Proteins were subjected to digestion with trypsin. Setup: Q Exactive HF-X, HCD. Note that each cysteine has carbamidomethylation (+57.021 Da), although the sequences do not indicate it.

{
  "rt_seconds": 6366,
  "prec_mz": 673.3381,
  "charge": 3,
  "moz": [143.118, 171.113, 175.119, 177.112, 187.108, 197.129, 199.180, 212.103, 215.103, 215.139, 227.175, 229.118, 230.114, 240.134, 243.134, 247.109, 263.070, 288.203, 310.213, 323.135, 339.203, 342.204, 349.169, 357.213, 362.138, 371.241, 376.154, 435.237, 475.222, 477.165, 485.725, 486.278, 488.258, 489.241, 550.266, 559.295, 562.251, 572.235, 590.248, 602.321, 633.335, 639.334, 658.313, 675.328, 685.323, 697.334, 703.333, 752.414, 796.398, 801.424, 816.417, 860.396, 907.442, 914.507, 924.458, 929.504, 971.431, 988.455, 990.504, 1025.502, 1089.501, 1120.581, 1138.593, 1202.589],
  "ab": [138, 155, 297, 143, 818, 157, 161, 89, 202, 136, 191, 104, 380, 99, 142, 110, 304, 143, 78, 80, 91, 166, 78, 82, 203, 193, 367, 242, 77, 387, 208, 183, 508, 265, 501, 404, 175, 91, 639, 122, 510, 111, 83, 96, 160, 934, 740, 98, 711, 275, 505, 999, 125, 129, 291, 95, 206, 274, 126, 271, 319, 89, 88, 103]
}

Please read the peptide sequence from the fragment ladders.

The precursor appears at m/z 673.3381 with charge 3+; its neutral mass is 2016.992 Da.

y series, C-terminal residue first, counted from water plus a proton (19.018):
y1 175.119: +156.101 = R
y2 288.203: +113.084 = L/I
y3 435.237: +147.034 = M(+15.99)
y4 550.266: +115.029 = D
y5 697.334: +147.068 = F
y6 860.396: +163.062 = Y
y7 988.455: +128.059 = Q
y8 1089.501: +101.046 = T
y9 1202.589: +113.088 = L/I
From the final y ion to the whole peptide (MH+): 815.41 = an unread stretch

b series read N-terminus first; origin at a proton (1.007):
b2 215.103: +214.096 = a gap consistent with D + V
b3 362.138: +147.035 = M(+15.99)
b4 477.165: +115.027 = D
b5 590.248: +113.083 = L/I
b6 703.333: +113.085 = L/I
b7 816.417: +113.084 = L/I
b8 929.504: +113.087 = L/I

Result: {214.096}M[Oxidation]DLLLLTQYFDM[Oxidation]LR, incomplete where a mass is shown. Each L may be isoleucine.

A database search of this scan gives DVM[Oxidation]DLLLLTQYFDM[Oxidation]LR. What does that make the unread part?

DV weighs 214.095, for the gap of 214.096.
The peptide's calculated mass is 2016.990 Da.

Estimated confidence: 0.99
Marked peaks:
- y1, 175.119
- y2, 288.203
- y3, 435.237
- y4, 550.266
- y5, 697.334
- y5 2+, 349.169
- y6, 860.396
- y7, 988.455
- y8, 1089.501
- y9, 1202.589
- b2, 215.103
- b3, 362.138
- b4, 477.165
- b5, 590.248
- b6, 703.333
- b7, 816.417
- b8, 929.504
- y3-CH4SO, 371.241
- y5-CH4SO, 633.335
- y6-CH4SO, 796.398
- y7-CH4SO, 924.458
- y7-NH3, 971.431
- y7-H2O 2+, 485.725
- y8-CH4SO, 1025.502
- y9-CH4SO, 1138.593
- b5-H2O, 572.235
- b6-CH4SO, 639.334
- b6-H2O, 685.323
- b7-CH4SO, 752.414
- a2, 187.108
- a5, 562.251
- LT-H2O internal, 197.129
- LL-CO internal, 199.180
- TQ-H2O internal, 212.103
- LT internal, 215.139
- LL internal, 227.175
- DL internal, 229.118
- TQ internal, 230.114
- VM[Oxidation] internal, 247.109
- M[Oxidation]D internal, 263.070
- DLL internal, 342.204
- M[Oxidation]DL internal, 376.154
- VM[Oxidation]DL internal, 475.222
- M[Oxidation]DLL internal, 489.241